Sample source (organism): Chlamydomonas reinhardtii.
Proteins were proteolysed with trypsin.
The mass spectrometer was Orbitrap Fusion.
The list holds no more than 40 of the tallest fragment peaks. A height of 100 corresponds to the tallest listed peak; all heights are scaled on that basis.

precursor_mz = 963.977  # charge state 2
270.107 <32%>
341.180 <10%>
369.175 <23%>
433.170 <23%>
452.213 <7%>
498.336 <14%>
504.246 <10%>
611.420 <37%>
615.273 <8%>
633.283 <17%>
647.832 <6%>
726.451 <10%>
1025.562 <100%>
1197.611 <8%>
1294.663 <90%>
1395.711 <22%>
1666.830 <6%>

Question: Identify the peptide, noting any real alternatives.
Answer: YPGDVTPGDPSDDIPLLR
Est. probability: 0.99

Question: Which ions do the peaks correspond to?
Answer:
y9	1025.562
y12	1294.663
y5	611.420
PGD internal	270.107
b4	433.170
PGDV internal	369.175
y13	1395.711
b6	633.283
y4	498.336
y6	726.451
y11	1197.611
b6-H2O	615.273
y16	1666.830
y12 2+	647.832